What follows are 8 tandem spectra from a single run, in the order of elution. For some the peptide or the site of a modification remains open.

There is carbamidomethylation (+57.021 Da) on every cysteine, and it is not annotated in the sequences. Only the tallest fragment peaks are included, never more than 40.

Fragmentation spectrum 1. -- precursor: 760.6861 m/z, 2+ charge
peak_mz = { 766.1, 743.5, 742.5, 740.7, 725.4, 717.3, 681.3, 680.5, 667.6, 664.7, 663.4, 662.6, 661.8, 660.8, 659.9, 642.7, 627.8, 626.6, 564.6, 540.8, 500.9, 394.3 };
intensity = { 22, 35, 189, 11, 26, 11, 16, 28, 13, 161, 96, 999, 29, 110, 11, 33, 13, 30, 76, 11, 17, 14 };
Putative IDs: unassigned

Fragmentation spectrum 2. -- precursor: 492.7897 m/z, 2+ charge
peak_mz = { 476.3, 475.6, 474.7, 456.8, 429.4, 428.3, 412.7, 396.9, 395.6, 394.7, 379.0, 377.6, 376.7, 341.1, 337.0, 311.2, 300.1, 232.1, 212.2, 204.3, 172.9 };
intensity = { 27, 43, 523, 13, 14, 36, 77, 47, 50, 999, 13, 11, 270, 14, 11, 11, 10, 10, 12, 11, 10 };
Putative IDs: unassigned

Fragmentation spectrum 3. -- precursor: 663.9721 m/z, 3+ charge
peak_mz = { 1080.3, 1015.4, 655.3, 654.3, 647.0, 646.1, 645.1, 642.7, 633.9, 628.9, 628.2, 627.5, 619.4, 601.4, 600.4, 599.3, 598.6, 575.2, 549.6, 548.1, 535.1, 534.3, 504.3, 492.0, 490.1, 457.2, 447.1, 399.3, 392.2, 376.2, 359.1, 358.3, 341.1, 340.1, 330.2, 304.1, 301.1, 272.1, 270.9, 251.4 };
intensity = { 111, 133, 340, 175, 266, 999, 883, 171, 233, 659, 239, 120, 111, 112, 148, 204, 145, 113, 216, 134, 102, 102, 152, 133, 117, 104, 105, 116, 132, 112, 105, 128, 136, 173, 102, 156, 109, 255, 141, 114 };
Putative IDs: not identified

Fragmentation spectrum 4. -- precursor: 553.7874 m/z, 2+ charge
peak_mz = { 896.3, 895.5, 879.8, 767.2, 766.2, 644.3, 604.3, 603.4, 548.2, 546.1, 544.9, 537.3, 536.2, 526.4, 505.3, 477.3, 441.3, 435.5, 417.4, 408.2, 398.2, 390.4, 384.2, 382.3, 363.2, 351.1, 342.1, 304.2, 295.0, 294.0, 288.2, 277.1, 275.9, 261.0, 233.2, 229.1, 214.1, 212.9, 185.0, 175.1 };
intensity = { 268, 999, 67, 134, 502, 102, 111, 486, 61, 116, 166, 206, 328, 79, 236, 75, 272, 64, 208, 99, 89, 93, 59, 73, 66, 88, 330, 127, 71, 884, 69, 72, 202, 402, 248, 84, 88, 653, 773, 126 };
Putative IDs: {"GKRVDAEGM(+15.99)K": "about even, 40%"}
Peak assignments: y(2)-18 or y(5)(2+) (275.9), y(2) (294.0), b(3) (342.1), y(3) (351.1), b(4) (441.3), prec-18(2+) (544.9)

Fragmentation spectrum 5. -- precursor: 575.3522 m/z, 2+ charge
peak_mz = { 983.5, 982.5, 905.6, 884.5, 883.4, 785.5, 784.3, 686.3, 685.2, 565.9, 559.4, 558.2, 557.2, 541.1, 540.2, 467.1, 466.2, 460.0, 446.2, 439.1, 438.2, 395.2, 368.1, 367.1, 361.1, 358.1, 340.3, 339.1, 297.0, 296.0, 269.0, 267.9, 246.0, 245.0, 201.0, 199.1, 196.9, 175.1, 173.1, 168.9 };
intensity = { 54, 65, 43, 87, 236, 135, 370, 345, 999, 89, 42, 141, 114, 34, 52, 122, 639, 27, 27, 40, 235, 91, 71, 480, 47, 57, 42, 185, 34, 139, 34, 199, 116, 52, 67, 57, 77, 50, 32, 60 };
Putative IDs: none found

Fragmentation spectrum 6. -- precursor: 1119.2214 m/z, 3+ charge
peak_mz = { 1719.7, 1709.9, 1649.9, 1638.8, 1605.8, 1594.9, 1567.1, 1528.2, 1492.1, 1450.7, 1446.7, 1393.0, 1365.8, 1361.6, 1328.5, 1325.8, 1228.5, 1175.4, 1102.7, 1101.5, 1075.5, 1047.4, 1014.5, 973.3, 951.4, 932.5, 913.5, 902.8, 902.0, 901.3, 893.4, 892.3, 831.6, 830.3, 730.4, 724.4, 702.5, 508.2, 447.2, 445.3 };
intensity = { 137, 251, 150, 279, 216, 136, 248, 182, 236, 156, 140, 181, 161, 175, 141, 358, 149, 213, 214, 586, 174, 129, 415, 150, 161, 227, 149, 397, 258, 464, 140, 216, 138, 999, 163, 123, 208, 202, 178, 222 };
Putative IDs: {"ALDAYYALQQKVSDAASNDTESLAGAEQAAGVK": "highly likely, 90%"}
Monoisotopic mass: 3354.6216 Da; Mass error: +6.2 ppm; Bonds covered: 8 of 32; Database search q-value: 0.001; Protein match: Periplasmic chaperone PpiD (ppiD, P0ADY1); Taxon: Escherichia coli; Order taken from the database: A1-N18, D19-E21, G25-A26, E27-Q28, A30-K33
Peak assignments: y(5) (445.3), y(11)(2+) (508.2), y(7) (702.5), y(9) (830.3), y(10) (901.3), y(11) (1014.5), y(12) (1101.5), b(23)(2+) (1228.5), y(15) (1446.7), b(29)(2+) (1492.1)

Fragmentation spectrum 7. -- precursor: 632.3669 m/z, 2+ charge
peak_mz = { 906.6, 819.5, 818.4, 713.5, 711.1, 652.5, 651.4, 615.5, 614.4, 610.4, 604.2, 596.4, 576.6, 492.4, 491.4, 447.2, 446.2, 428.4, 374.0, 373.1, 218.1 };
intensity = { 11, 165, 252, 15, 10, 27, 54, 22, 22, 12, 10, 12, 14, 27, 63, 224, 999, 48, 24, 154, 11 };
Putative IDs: not identified

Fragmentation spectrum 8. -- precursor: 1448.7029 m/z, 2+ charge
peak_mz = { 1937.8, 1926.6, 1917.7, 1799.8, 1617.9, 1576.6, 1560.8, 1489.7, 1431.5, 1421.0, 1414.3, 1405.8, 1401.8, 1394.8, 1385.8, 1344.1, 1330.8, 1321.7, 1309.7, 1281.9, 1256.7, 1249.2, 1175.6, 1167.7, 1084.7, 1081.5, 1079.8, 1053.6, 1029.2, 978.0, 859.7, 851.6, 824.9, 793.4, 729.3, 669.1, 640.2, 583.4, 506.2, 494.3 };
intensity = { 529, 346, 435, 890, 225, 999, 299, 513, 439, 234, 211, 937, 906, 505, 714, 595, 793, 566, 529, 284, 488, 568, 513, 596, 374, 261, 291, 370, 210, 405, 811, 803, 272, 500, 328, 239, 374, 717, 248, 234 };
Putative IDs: unassigned

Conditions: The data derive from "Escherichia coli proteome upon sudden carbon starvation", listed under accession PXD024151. This sample is of Escherichia coli origin. Recorded for this sample: material: cells. Protease for the digest: trypsin. The mass spectrometer used was LTQ Orbitrap Elite, with CID as the fragmentation method. The fragment scans are low resolution (about ±0.5 m/z).